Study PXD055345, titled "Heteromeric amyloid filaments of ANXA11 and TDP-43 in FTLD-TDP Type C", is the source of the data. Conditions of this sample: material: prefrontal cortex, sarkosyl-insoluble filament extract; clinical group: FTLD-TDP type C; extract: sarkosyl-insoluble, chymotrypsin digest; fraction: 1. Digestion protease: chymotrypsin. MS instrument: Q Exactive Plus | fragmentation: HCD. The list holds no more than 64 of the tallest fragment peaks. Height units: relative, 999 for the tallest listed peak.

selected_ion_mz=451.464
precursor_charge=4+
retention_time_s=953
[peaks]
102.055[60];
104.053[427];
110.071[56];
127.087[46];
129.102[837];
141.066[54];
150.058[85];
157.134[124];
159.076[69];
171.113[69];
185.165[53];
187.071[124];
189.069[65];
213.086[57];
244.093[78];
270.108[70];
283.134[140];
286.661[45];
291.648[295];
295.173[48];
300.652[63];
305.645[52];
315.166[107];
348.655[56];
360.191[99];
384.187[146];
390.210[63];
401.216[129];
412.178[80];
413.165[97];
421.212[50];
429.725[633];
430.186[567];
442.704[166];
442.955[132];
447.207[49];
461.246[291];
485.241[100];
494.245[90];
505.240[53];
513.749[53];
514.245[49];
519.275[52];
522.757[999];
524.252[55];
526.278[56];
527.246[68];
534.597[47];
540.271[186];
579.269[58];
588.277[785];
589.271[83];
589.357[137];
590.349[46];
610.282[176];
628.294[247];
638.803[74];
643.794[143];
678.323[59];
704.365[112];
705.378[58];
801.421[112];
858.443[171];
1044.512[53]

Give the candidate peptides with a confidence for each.
KADDPTMGEGPDKARSQ (confidence 99%)

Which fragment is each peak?
imm(E): 102.055
imm(M): 104.053
internal AD-CO: 159.076
internal AD: 187.071
internal MG: 189.069
internal DP: 213.086
internal GEG: 244.093
internal GPD: 270.108
y5-NH3²⁺: 286.661
y5²⁺: 295.173
b6-H2O²⁺: 305.645
b3: 315.166
y3: 390.210
y7²⁺: 401.216
b4-H2O: 412.178
b4-NH3: 413.165
y8-NH3²⁺: 421.212
y8²⁺: 429.725
parent-NH3⁴⁺: 447.207
y4: 461.246
y9-H2O²⁺: 485.241
y9²⁺: 494.245
y10-H2O²⁺: 513.749
y10-NH3²⁺: 514.245
y10²⁺: 522.757
b5: 527.246
y11-H2O²⁺: 579.269
y11²⁺: 588.277
b6-H2O: 610.282
b6: 628.294
y12²⁺: 638.803
y13-H2O²⁺: 678.323
y6: 704.365
y7: 801.421
y8: 858.443
y10: 1044.512